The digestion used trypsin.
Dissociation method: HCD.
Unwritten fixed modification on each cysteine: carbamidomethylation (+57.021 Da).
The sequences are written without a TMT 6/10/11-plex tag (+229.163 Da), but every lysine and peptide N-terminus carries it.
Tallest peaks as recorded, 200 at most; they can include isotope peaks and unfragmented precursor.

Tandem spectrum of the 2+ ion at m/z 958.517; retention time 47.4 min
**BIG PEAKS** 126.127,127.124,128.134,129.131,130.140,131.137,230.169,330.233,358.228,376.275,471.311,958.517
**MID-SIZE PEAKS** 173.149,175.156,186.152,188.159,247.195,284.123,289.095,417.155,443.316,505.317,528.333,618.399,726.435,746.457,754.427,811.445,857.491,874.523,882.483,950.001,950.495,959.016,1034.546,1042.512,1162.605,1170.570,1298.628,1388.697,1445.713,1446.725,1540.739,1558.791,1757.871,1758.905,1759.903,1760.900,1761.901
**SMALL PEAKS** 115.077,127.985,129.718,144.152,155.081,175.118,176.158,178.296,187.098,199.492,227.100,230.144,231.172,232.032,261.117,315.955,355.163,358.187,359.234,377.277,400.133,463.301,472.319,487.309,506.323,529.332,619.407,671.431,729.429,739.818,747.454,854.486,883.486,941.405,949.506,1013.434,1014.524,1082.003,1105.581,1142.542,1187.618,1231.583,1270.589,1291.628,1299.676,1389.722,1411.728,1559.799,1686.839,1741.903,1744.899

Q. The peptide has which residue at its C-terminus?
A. Lysine, K.

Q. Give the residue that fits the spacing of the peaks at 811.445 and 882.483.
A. The spacing of 71.038 matches alanine (A), whose residue mass is 71.037.

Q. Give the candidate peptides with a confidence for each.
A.
1. QLGPEGACQQLEK (prob. 99%)

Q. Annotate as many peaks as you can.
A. 126.127 = reporter ion, 127.124 = reporter ion, 128.134 = reporter ion, 129.131 = reporter ion, 130.140 = reporter ion, 131.137 = reporter ion, 155.081 = internal GP, 227.100 = internal PE, 230.169 = cleaved tag, 231.172 = cleaved tag 13C, 284.123 = internal GPE, 289.095 = internal CQ, 330.233 = a1, 358.228 = b1, 359.234 = b1 13C, 376.275 = y1, 377.277 = y1 13C, 417.155 = internal CQQ, 443.316 = a2, 471.311 = b2, 472.319 = b2 13C, 487.309 = y2-H2O, 505.317 = y2, 506.323 = y2 13C, 528.333 = b3, 529.332 = b3 13C, 618.399 = y3, 619.407 = y3 13C, 726.435 = a5, 729.429 = y4-NH3, 746.457 = y4, 747.454 = y4 13C, 754.427 = b5, 811.445 = b6, 854.486 = a7, 857.491 = y5-NH3, 874.523 = y5, 882.483 = b7, 883.486 = b7 13C, 949.506 = precursor-H2O++, 950.001 = precursor-NH3++, 950.495 = precursor-NH3++ 13C, 958.517 = precursor++, 959.016 = precursor++ 13C, 1014.524 = a8, 1034.546 = y6, 1042.512 = b8, 1105.581 = y7, 1162.605 = y8, 1170.570 = b9, 1298.628 = b10, 1388.697 = y10, 1411.728 = b11, 1445.713 = y11, 1446.725 = y11 13C, 1540.739 = b12, 1558.791 = y12, 1559.799 = y12 13C

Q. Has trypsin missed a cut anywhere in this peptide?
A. It has none.

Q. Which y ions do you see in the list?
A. y1, y2, y3, y4, y5, y6, y7, y8, y10, y11 and y12.